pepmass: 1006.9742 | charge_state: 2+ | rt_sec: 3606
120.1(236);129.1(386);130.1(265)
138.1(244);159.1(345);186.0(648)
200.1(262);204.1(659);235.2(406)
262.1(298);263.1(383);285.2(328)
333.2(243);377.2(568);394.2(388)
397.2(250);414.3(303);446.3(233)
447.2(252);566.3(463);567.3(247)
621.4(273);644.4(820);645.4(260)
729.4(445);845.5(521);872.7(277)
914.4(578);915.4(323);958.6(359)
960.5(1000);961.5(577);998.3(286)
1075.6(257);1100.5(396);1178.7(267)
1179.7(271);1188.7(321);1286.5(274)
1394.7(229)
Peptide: DFNIESEGYISNPTLADK - 0.99
Calculated monoisotopic mass: 2011.9375 Da | Explained intensity: 36% | Bonds covered: 10 of 17 | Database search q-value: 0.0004 | Protein match: Interferon-induced protein 44-like (A0A913Y6C7) | Residues: 142-159 | Measured neutral mass: 2011.934 Da | Order taken from the database: D1-F2, I4-E5, S6-E7, G8-Y9, S11-N12, P13-T14, D17-K18
Matched peaks: 120.1 is imm F | 129.1 is y1-18 | 235.2 is a2 | 262.1 is y2 | 263.1 is b2 | 333.2 is y3 | 377.2 is b3 | 446.3 is y4 | 644.4 is y6 | 645.4 is y6 isotope | 845.5 is y8 | 958.6 is y9 | 998.3 is precursor-18^2+ | 1178.7 is y11 | 1394.7 is y13

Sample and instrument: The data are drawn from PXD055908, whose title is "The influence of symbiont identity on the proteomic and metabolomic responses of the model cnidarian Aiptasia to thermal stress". organism=Exaiptasia diaphana. Conditions of this sample: material: host tissue fraction (symbionts removed). Enzyme used for proteolysis: trypsin. Tandem mass spectra were obtained on Orbitrap Fusion Lumos by means of HCD fragmentation. Fragment tolerance: 0.5 m/z.